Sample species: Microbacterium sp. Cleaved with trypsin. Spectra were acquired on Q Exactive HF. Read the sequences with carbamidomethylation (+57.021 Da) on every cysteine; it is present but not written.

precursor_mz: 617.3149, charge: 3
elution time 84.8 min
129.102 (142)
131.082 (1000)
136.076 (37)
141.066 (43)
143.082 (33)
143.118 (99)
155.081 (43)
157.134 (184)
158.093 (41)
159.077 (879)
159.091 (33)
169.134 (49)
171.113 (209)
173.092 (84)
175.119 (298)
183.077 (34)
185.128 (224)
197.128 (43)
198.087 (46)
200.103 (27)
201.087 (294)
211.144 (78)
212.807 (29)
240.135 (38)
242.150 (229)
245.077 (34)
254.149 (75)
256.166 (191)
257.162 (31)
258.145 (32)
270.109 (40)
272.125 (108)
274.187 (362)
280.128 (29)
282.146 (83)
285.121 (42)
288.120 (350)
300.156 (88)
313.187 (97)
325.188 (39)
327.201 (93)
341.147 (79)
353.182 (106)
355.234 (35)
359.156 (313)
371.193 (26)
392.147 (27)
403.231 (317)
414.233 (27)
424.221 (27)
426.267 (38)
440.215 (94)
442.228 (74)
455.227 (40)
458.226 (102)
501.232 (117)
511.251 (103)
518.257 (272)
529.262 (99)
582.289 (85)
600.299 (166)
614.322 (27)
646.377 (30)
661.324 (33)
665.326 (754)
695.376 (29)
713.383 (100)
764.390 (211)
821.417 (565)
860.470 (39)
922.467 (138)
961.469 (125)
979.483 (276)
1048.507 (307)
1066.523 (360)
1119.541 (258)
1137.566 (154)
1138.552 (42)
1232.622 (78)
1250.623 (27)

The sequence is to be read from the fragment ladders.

The neutral mass is 1848.923 Da for the 3+ precursor at m/z 617.3149.

Reading the y ions from the C-terminus, with water plus a proton (19.018) as the start:
y1 175.119: +156.101 = R
y2 274.187: +99.068 = V
y3 403.231: +129.044 = E
y4 518.257: +115.026 = D
y5 665.326: +147.069 = F
y6 764.390: +99.064 = V
y7 821.417: +57.027 = G
y8 922.467: +101.050 = T
y9 979.483: +57.016 = G
y10 1066.523: +87.040 = S
Last y -> MH+ (whole peptide): 783.41 = a stretch that the mass alone does not identify

b ladder as read from the N-terminus, with a proton (1.007) as the base:
b2 159.077: +158.070 = a gap, perhaps A + S, or G + T
b3 288.120: +129.043 = E
b4 359.156: +71.036 = A
b5 458.226: +99.070 = V
b6 529.262: +71.036 = A
b7 600.299: +71.037 = A
b8 713.383: +113.084 = L/I

Between the cleavages of b 713.383 and y 1066.523, by the precursor mass: 71.03 = A

Sequence with mass gaps: [158.070]EAVAALASGTGVFDEVR. Any L could be I.

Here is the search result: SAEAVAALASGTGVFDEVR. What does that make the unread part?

The gap of 158.070 is SA, calculated 158.069.
Peptide mass: 1848.922 Da (calculated).

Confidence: almost certain, 99%
Annotation:
175.119,y1
274.187,y2
403.231,y3
518.257,y4
665.326,y5
764.390,y6
821.417,y7
922.467,y8
979.483,y9
1066.523,y10
159.077,b2
288.120,b3
359.156,b4
458.226,b5
529.262,b6
600.299,b7
713.383,b8
158.093,y1-NH3
257.162,y2-NH3
501.232,y4-NH3
961.469,y9-H2O
1048.507,y10-H2O
1119.541,y11-H2O
1232.622,y12-H2O
141.066,b2-H2O
270.109,b3-H2O
341.147,b4-H2O
440.215,b5-H2O
511.251,b6-H2O
582.289,b7-H2O
695.376,b8-H2O
131.082,a2
143.082,int(AA)
143.118,int(AV-CO)
157.134,int(AL-CO)
171.113,int(AV)
173.092,int(AE-CO)
183.077,int(AE-H2O)
185.128,int(AL)
201.087,int(AE)
240.135,int(TGV-H2O)
242.150,int(AVA)
245.077,int(DE)
256.166,int(AAL)
258.145,int(TGV)
272.125,int(AEA)
282.146,int(EAV-H2O)
300.156,int(EAV)
313.187,int(AVAA)
327.201,int(AALA)
355.234,int(VAAL)
371.193,int(AEAV)
392.147,int(FDE)